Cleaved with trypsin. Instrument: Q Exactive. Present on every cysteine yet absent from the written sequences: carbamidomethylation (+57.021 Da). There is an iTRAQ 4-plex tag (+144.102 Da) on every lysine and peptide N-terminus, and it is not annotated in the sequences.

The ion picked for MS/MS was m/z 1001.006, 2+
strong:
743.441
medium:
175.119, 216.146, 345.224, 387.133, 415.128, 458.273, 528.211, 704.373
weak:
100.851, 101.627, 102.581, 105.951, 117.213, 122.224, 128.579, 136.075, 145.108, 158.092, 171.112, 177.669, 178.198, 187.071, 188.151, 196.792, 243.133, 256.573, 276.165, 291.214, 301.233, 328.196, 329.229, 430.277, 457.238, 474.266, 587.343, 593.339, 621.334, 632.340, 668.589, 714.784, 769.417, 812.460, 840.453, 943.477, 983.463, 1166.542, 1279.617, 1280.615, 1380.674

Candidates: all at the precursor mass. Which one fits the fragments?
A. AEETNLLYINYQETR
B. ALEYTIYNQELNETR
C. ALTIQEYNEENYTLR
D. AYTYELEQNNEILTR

B, i.e. ALEYTIYNQELNETR. The counts of b and y ions that match are 3 for A, 10 for B, 4 for C and 3 for D.

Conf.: 99%
Labelled peaks: 175.119 y1, 276.165 y2, 632.340 y5, 1166.542 y9, 1279.617 y10, 1380.674 y11, 216.146 b1, 329.229 b2, 458.273 b3, 621.334 b4, 158.092 y1-17, 704.373 b5-18, 188.151 a1, 301.233 a2, 430.277 a3, 593.339 a4, 136.075 imm Y, 145.108 tag ion, 1280.615 y10 isotope